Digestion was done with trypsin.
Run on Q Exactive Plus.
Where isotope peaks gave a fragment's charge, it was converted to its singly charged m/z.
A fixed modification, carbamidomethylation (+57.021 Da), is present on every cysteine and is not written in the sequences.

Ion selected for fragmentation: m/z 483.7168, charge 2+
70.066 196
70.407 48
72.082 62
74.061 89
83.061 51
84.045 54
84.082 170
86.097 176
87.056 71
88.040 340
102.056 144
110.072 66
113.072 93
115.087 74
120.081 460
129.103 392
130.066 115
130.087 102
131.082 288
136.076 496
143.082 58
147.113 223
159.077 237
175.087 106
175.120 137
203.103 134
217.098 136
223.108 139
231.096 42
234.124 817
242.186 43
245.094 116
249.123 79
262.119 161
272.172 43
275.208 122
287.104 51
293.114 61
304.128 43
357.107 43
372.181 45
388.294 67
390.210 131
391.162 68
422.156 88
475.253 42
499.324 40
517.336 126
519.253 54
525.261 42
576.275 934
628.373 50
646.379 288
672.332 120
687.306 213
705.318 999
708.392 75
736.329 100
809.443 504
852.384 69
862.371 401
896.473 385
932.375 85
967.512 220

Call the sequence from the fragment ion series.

The precursor m/z of 483.7168 at charge 2+ translates to a neutral mass of 965.419 Da.

Beginning at water plus a proton (19.018), read the y ions from the C-terminus:
y1 175.120: +156.102 = R
y3 390.210: +215.090 = a gap consistent with N + T, or Q + S
y4 519.253: +129.043 = E
y5 576.275: +57.022 = G
y6 705.318: +129.043 = E
y7 852.384: +147.066 = F
From the last y ion to the whole peptide (MH+): 114.04 = N

The b ladder begins at 1.007 (a proton) and is read from the N-terminus:
b2 262.119: +261.112 = a gap consistent with F + N
b3 391.162: +129.043 = E

What the steps support is NFEGE{215.090}R; they leave the rest open.

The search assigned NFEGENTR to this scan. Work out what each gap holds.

NT accounts for the 215.090 gap (calc. 215.091).
Whole peptide: calculated 965.420 Da, measured 965.419.

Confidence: near certain, 99%
Peaks accounted for: 175.120 (y1); 390.210 (y3); 519.253 (y4); 576.275 (y5); 705.318 (y6); 852.384 (y7); 262.119 (b2); 391.162 (b3); 687.306 (y6-H2O); 245.094 (b2-NH3); 87.056 (a1); 234.124 (a2); 74.061 (Imm-T); 84.045 (Imm-E-H2O); 102.056 (Imm-E); 120.081 (Imm-F)